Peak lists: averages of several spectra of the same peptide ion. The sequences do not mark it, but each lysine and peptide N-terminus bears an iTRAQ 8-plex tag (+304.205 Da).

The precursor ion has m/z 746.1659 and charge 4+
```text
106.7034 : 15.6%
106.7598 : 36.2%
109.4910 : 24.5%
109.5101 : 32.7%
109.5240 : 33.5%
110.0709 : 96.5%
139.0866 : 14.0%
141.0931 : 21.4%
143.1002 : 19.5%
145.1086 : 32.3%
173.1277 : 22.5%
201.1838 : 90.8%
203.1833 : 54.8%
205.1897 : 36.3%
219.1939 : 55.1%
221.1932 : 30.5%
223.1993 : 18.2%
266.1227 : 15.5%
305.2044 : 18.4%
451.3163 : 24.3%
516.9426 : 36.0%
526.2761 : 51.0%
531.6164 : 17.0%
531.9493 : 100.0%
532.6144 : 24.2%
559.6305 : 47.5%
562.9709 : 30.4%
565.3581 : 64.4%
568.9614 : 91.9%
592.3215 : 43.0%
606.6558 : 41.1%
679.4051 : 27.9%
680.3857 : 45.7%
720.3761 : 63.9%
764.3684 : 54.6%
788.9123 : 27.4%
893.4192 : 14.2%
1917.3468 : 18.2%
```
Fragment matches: y(1) at 451.3163; y(3) at 565.3581; y(4) at 679.4051; b(3) at 592.3215; b(5) at 764.3684; b(6) at 893.4192; b(9)++ at 720.3761; b(10)++ at 788.9123; b(10)+++ at 526.2761; b(11)+++ at 568.9614; b(12)+++ at 606.6558; internal HQ at 266.1227; imm H at 110.0709
Call: TADGDEGGKHQLITATVNGGK
P(correct): 99%
Explained intensity: 41%
Backbone bonds with an ion: 10 of 20
Residues whose order the peaks leave open: T1-D3, G4-D5, G7-K9, I13-V17

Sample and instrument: The analysed material came from Arabidopsis thaliana. The fragmentation method was HCD.